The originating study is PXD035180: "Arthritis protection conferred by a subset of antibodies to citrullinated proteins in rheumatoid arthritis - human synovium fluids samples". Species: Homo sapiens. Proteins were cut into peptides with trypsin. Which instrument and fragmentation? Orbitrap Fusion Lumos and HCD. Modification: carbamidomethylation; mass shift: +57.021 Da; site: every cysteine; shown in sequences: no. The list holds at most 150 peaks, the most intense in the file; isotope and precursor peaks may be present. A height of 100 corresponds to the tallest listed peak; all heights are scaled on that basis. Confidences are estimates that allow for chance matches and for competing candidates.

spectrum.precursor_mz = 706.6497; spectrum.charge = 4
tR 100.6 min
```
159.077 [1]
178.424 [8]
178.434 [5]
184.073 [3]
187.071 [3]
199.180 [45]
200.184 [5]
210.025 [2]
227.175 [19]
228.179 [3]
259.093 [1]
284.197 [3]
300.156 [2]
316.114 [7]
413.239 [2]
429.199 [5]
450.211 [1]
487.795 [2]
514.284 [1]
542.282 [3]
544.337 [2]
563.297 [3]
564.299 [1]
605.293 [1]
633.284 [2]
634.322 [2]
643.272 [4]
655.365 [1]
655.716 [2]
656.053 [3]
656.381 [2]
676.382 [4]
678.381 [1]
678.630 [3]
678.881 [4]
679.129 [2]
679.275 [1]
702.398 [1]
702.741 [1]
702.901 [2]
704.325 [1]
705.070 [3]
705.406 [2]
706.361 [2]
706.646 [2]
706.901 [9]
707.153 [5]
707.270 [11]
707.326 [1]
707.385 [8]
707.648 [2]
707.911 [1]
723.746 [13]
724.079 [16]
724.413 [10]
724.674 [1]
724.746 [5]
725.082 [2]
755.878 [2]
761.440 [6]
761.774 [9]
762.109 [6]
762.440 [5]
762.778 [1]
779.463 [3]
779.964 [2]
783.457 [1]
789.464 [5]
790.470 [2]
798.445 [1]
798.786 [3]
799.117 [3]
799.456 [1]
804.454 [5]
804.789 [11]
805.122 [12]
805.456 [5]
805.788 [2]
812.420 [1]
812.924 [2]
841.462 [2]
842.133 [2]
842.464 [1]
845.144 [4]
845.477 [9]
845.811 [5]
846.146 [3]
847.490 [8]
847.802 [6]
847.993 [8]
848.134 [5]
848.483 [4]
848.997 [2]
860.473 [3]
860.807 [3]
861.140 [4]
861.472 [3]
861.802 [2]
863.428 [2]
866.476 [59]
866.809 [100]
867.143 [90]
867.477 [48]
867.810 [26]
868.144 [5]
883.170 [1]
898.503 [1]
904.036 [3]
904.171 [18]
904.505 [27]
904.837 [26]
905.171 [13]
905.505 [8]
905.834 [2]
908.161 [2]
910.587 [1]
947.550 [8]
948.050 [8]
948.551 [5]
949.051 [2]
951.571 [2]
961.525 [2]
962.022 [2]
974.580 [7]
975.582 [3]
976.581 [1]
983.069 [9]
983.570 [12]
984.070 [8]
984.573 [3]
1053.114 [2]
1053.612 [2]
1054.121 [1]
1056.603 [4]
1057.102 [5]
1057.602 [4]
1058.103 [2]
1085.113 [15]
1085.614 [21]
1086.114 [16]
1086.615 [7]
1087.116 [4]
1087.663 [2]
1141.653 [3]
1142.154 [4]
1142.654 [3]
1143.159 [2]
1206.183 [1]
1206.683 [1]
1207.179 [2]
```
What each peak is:
450.21 y4
563.30 y5 +L
676.38 y6 +L
789.46 y7 +L
974.58 y9 +GK
487.80 y9(2+)
1087.66 y10 +L
544.34 y10(2+)
847.49 y15(2+)
904.04 y16(2+) +L
947.55 y17(2+) +S
983.07 y18(2+) +A
655.72 y18(3+)
1056.60 y19(2+) +F
1085.11 y20(2+) +G
723.75 y20(3+)
1141.65 y21(2+) +L
761.44 y21(3+)
1206.18 y22(2+) +E
804.45 y22(3+)
866.48 y24(3+) +GE
904.17 y25(3+) +L
678.38 y25(4+)
227.18 b2 +IL
284.20 b3 +G
413.24 b4 +E
542.28 b5 +E
655.37 b6 +L
812.42 b15(2+)
910.59 y9-CH4SO
1053.11 y20-CH4SO(2+)
199.18 a2
514.28 a5
702.40 precursor-NH3(4+)
706.65 precursor(4+)
159.08 internal AS
187.07 internal GE
259.09 internal EE
300.16 internal LGE
316.11 internal GEE
429.20 internal LGEE
200.18 a2+i
228.18 b2+i
564.30 y5+i
656.05 y18(3+)+i
678.63 y25(4+)+i
678.88 y25(4+)+2i
679.13 y25(4+)+3i
724.08 y20(3+)+i
724.41 y20(3+)+2i
724.75 y20(3+)+3i
761.77 y21(3+)+i
762.11 y21(3+)+2i
762.44 y21(3+)+3i
790.47 y7+i
804.79 y22(3+)+i
805.12 y22(3+)+2i
805.46 y22(3+)+3i
812.92 b15(2+)+i
847.99 y15(2+)+i
866.81 y24(3+)+i
867.14 y24(3+)+2i
867.48 y24(3+)+3i
904.51 y25(3+)+i
904.84 y25(3+)+2i
905.17 y25(3+)+3i
948.05 y17(2+)+i
948.55 y17(2+)+2i
949.05 y17(2+)+3i
975.58 y9+i
976.58 y9+2i
983.57 y18(2+)+i
984.07 y18(2+)+2i
984.57 y18(2+)+3i
1053.61 y20-CH4SO(2+)+i
1054.12 y20-CH4SO(2+)+2i
1057.10 y19(2+)+i
1057.60 y19(2+)+2i
1058.10 y19(2+)+3i
1085.61 y20(2+)+i
1086.11 y20(2+)+2i
1086.62 y20(2+)+3i
1142.15 y21(2+)+i
1142.65 y21(2+)+2i
1143.16 y21(2+)+3i
1206.68 y22(2+)+i
1207.18 y22(2+)+2i
Best hit: ILGEELGFASLHDLQLLGKLLLM[+15.9949]GAR
Confidence: secure, 99%
Competing matches: -
Mods: oxidation on M23
Elemental formula: C128H215N33O36S
Theoretical neutral mass: 2822.5728 Da
Error: -1.1 ppm
Bond coverage: 18 of 25
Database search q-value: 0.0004
Protein match: Apolipoprotein B-100 (APOB, P04114)
Species: Homo sapiens
Measured neutral mass: 2822.570 Da
Order not shown by the fragments: H12-Q15, G18-K19, M23-R26